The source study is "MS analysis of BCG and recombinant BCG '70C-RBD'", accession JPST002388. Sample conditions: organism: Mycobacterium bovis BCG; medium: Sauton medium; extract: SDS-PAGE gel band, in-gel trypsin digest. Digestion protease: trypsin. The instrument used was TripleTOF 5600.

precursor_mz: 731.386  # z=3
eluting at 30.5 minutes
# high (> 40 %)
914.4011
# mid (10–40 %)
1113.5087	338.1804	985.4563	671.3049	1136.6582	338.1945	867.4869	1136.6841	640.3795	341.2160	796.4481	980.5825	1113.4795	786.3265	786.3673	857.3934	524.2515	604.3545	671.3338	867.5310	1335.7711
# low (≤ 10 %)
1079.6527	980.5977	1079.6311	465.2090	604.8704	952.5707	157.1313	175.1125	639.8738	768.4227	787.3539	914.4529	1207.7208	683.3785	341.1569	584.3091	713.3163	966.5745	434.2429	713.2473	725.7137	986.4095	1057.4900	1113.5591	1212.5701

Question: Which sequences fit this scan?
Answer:
1) AIGVLGGEVALVGAAGADFADYR 99%

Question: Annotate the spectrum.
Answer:
- a(2), 157.1313
- y(2), 338.1804
- b(4), 341.2160
- y(4), 524.2515
- y(5), 671.3049
- p-NH3^3, 725.7137
- y(6), 786.3265
- b(9), 796.4481
- y(7), 857.3934
- b(10), 867.4869
- y(8), 914.4011
- b(11), 980.5825
- y(9), 985.4563
- b(12), 1079.6527
- y(11), 1113.5087
- b(13), 1136.6582
- b(14), 1207.7208
- y(12), 1212.5701
- b(16), 1335.7711